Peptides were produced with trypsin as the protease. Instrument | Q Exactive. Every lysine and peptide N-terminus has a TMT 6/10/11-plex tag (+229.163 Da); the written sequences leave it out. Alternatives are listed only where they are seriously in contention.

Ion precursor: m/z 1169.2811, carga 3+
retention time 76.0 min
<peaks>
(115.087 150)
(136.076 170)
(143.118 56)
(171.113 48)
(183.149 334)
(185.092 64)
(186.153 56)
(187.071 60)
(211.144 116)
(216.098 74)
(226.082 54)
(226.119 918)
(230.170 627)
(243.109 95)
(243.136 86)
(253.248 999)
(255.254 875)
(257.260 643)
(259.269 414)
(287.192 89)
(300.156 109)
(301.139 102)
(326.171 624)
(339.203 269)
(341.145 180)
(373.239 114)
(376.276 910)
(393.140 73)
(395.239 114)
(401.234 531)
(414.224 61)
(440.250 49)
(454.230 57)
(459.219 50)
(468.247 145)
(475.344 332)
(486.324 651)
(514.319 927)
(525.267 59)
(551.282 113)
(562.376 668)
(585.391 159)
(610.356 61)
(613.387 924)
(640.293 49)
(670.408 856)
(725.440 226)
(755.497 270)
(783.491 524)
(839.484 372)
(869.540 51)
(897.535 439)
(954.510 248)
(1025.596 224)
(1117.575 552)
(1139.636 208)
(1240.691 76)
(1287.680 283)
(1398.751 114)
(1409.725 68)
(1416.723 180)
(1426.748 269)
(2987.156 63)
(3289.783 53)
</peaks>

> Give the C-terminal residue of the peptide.
Lysine, symbol K.

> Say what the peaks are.
376.276: y1 +K, 475.344: y2 +V, 562.376: y3 +S, 725.440: y4 +Y, 839.484: y5 +N, 954.510: y6 +D, 1117.575: y7 +Y, 1287.680: y9 +GI, 1416.723: y10 +E, 287.192: b1 +G, 401.234: b2 +N, 514.319: b3 +I, 613.387: b4 +V, 670.408: b5 +G, 783.491: b6 +L, 897.535: b7 +N, 1025.596: b8 +Q, 1139.636: b9 +N, 1240.691: b10 +T, 1426.748: b12 +GE, 1409.725: b12-17, 373.239: a2, 486.324: a3, 585.391: a4, 755.497: a6, 869.540: a7, 1398.751: a12, 143.118: GL-28 internal, 171.113: GL internal, 183.149: PI-28 internal, 187.071: GE internal, 211.144: PI internal, 216.098: NT internal, 226.119: PQ internal, 243.109: NQ internal, 243.136: IE internal, 300.156: IEG internal, 326.171: PID internal, 339.203: PQI internal, 341.145: DPQ internal, 393.140: YDN internal, 454.230: IDPQ internal, 468.247: PQIE internal, 525.267: PQIEG internal, 551.282: PIDPQ internal, 136.076: immonium Y, 230.170: cleaved tag

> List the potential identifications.
GNIVGLNQNTGEPIDPQIEGIYDNYSVK - 99%

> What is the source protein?
T-complex protein 1 subunit zeta 2 (KIW84_036264, A0A9D4Y537, Pisum sativum), residues 477 to 504.

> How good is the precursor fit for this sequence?
m/z calculated: 1169.2787. Resulting error: +2.1 ppm.

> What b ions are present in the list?
b1, b2, b3, b4, b5, b6, b7, b8, b9, b10 and b12.